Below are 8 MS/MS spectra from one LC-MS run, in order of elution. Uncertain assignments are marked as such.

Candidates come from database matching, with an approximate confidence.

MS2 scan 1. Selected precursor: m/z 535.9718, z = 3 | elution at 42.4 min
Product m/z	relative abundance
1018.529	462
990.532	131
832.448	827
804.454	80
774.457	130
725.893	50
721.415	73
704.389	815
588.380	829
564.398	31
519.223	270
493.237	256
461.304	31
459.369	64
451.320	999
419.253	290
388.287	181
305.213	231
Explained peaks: 451.320 is y1, 588.380 is y2, 774.457 is y3, 419.253 is b1, 704.389 is b4, 832.448 is b5, 1018.529 is b6, 804.454 is a5, 990.532 is a6, 305.213 is whole tag
Candidate sequences:
* [TMTpro]-NLGDQWHK[TMTpro] [fairly confident]
Monoisotopic mass: 1604.8920 Da
Cleavages seen: 5 of 7

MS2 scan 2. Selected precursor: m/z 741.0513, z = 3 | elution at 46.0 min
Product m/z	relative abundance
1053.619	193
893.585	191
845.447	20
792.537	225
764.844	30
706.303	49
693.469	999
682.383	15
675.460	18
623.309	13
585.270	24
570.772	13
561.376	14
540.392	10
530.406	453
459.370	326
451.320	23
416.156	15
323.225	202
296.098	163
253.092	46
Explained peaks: none made
Candidate sequences: not identified

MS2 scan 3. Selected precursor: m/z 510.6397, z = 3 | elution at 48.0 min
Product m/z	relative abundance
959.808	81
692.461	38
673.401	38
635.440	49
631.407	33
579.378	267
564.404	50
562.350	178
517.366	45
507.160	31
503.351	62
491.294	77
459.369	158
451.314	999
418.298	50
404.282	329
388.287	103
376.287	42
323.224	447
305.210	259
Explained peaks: none made
Candidate sequences: unknown

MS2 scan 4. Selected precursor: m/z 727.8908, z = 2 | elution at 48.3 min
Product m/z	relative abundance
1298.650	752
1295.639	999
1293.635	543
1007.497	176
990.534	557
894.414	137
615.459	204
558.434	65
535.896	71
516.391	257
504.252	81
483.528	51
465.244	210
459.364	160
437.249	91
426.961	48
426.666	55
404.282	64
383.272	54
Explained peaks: none made
Candidate sequences: not identified

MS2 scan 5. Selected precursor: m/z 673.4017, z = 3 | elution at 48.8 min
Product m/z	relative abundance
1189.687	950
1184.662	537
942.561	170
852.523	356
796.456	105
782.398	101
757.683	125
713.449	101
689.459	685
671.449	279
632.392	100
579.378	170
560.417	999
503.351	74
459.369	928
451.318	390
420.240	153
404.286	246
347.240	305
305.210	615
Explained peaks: none made
Candidate sequences: no reliable match

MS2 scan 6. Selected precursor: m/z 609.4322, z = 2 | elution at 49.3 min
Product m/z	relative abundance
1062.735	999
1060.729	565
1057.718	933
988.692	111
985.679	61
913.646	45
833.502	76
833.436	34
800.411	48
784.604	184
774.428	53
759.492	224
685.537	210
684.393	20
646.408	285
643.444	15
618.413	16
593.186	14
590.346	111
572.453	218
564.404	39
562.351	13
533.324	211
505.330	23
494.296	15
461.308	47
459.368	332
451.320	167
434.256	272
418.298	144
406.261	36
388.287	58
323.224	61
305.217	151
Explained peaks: none made
Candidate sequences: unknown

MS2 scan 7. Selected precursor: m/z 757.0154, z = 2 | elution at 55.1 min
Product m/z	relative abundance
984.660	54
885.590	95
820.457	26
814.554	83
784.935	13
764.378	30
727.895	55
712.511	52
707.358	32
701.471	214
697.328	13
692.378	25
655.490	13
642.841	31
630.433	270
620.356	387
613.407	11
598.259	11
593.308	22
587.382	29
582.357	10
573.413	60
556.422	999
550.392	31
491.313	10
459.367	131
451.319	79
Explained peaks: none made
Candidate sequences: no reliable match

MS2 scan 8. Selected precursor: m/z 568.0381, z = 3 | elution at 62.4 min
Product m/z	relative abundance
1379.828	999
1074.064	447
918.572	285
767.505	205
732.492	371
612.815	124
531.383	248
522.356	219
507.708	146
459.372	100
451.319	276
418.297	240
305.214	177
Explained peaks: 451.319 is y1, 522.356 is y2, 732.492 is y4, 918.572 is y5, 418.297 is b1, 531.383 is b2, 767.505 is b4-NH3, 305.214 is whole tag
Candidate sequences:
* [TMTpro]-LLPRWPLAK[TMTpro] [confident]
Monoisotopic mass: 1701.0951 Da
Cleavages seen: 6 of 8

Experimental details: Sample organism: Homo sapiens. The study asks how cancer-associated fibroblasts make EML4-ALK-driven non-small cell lung cancer cells resistant to ALK kinase inhibitors. Cell-type-specific labelling with amino acid precursors (CTAP) was combined with TMTpro 16-plex expression proteomics to compare cancer cells in monoculture and in coculture with fibroblasts, treated with vehicle (DMSO) or an ALK inhibitor, with 4 replicates each. All runs here are high-pH fractions of one multiplexed pool. Urea lysis, reduction/alkylation, Lys-C digestion, TMTpro 16-plex labelling, pooling, high-pH reversed-phase fractionation into 24 concatenated fractions; nanoLC C18 120-min gradient, Q Exactive HF-X, top-20 DDA.